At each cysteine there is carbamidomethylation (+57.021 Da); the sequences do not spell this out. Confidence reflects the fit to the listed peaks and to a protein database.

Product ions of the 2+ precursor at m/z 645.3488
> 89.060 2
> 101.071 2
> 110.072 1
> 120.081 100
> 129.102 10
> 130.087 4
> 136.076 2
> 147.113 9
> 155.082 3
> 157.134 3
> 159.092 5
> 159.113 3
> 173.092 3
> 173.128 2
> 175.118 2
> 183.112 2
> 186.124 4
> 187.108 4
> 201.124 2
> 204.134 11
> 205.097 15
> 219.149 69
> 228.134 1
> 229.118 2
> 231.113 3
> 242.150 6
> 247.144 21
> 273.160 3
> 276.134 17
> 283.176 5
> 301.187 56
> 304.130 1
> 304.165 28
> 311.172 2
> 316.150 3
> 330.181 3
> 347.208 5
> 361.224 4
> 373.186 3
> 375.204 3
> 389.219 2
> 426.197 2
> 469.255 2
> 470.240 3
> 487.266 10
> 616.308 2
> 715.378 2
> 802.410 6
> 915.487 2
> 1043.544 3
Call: VFGALSVEWPGK (99%)
Modified residues: none; Explained intensity: 92%; Cleavages seen: 10 of 11; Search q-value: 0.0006; Residues the ladder does not order: V1-F2
Peak labels:
| m/z | ion |
|---|---|
| 147.113 | y1 |
| 204.134 | y2 |
| 301.187 | y3 |
| 487.266 | y4 |
| 616.308 | y5 |
| 715.378 | y6 |
| 802.410 | y7 |
| 915.487 | y8 |
| 1043.544 | y10 |
| 247.144 | b2 |
| 304.165 | b3 |
| 375.204 | b4 |
| 129.102 | y1-H2O |
| 130.087 | y1-NH3 |
| 186.124 | y2-H2O |
| 187.108 | y2-NH3 |
| 283.176 | y3-H2O |
| 469.255 | y4-H2O |
| 470.240 | y4-NH3 |
| 219.149 | a2 |
| 347.208 | a4 |
| 155.082 | int(PG) |
| 173.128 | int(LS-CO) |
| 183.112 | int(LS-H2O) |
| 201.124 | int(LS) |
| 205.097 | int(FG) |
| 229.118 | int(VE) |
| 242.150 | int(GAL) |
| 276.134 | int(FGA) |
| 316.150 | int(SVE) |
| 389.219 | int(FGAL) |
| 120.081 | immonium F |
| 159.092 | immonium W |

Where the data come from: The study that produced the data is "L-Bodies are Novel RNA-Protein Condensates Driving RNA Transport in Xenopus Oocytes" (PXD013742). The origin of the sample is Xenopus laevis. The study isolates L-bodies, RNA-protein condensates involved in RNA localization in Xenopus oocytes, and characterizes their proteome. Cross-linked stage II oocyte lysate was separated by size-exclusion chromatography, and void-volume fraction pools were immunoprecipitated with antibodies against an hnRNP protein or Staufen, or with control IgG, for LC-MS/MS. Conditions of this sample: material: oocyte lysate, cross-linked, size-exclusion void-volume fractions; time: stage II oocyte. The peptides come from proteins digested with trypsin. Instrument of acquisition: Q Exactive.